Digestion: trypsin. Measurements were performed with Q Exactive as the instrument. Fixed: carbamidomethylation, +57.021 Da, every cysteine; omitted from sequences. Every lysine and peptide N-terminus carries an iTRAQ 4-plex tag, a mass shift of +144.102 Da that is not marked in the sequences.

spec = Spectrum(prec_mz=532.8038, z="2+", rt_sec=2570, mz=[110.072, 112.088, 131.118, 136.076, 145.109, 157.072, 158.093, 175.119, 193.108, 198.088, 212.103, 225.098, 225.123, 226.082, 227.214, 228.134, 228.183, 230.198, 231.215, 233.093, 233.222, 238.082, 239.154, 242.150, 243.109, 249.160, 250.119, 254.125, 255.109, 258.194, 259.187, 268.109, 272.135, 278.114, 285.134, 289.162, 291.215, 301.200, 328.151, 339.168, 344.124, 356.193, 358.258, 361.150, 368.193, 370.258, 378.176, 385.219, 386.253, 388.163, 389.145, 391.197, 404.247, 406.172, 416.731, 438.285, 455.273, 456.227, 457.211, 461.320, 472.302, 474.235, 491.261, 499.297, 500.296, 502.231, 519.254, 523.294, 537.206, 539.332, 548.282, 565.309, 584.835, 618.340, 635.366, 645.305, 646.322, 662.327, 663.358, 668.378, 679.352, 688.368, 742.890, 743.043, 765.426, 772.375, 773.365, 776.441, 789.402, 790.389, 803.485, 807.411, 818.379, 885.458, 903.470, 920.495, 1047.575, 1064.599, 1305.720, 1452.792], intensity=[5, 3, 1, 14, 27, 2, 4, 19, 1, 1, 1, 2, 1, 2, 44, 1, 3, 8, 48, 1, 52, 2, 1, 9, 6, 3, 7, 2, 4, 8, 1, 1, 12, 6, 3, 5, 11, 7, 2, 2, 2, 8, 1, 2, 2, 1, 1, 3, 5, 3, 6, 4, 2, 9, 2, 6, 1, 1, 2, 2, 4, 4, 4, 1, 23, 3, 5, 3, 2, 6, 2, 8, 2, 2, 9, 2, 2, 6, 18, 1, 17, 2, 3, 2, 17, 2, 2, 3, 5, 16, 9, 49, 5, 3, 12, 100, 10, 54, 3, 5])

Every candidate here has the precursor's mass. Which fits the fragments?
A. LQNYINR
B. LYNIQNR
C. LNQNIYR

Choice A (LQNYINR).

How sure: almost certain, 99%
Peak labels: {"1064.599": "p", "807.411": "y6", "145.109": "intact tag", "500.296": "b3", "175.119": "y1", "663.358": "b4", "679.352": "y5", "790.389": "y6-17", "136.076": "immonium Y", "272.135": "y2-17", "406.172": "internal-QNY", "635.366": "a4", "258.194": "b1", "230.198": "a1", "565.309": "y4", "662.327": "y5-17", "289.162": "y2", "386.253": "b2", "519.254": "internal-QNYI", "158.093": "y1-17", "472.302": "a3", "391.197": "internal-NYI", "385.219": "y3-17", "112.088": "immonium R-17", "776.441": "b5", "548.282": "y4-17", "358.258": "a2"}
Probable second peptide in the scan: FHMKPETFK, charge 3, m/z 532.97; its peaks: y1 291.215, y2 438.285, y3 539.332, y4 668.378, y5 765.426, y8 1305.720